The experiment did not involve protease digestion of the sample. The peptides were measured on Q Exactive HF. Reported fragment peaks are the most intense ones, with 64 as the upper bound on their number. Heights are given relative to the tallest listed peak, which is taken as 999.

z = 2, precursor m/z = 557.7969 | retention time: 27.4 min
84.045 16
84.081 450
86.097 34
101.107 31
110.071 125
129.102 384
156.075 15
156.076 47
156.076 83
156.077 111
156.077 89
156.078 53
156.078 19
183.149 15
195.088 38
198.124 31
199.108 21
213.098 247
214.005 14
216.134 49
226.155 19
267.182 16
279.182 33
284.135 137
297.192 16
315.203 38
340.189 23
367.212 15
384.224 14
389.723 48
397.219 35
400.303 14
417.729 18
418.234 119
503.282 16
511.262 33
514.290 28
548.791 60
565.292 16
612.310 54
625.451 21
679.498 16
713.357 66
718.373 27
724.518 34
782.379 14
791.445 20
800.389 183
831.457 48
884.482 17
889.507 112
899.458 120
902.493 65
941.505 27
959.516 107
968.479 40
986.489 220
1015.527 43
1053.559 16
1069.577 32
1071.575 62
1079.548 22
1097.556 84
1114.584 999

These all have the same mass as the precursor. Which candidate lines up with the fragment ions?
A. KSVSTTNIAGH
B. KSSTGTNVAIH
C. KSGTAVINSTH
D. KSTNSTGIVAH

Answer A: KSVSTTNIAGH.

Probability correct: 99%
Assignments: {"prec": 1114.584, "immonium K-17": 84.081, "y2": 213.098, "y10": 986.489, "y8": 800.389, "y3": 284.135, "immonium H": 110.071, "y9": 899.458, "y1": 156.077, "b10": 959.516, "y7": 713.357, "b9": 902.493, "prec-18^2": 548.791, "y6": 612.310, "b2": 216.134, "b8": 831.457, "y10-18": 968.479, "y2-18": 195.088, "b3": 315.203, "y4": 397.219, "immonium L/I": 86.097, "y5": 511.262, "b2-18": 198.124, "a1": 101.107, "b10-18": 941.505, "b7": 718.373, "b2-17": 199.108, "b9-18": 884.482, "b5": 503.282, "b3-18": 297.192, "y8-18": 782.379, "b4-18": 384.224}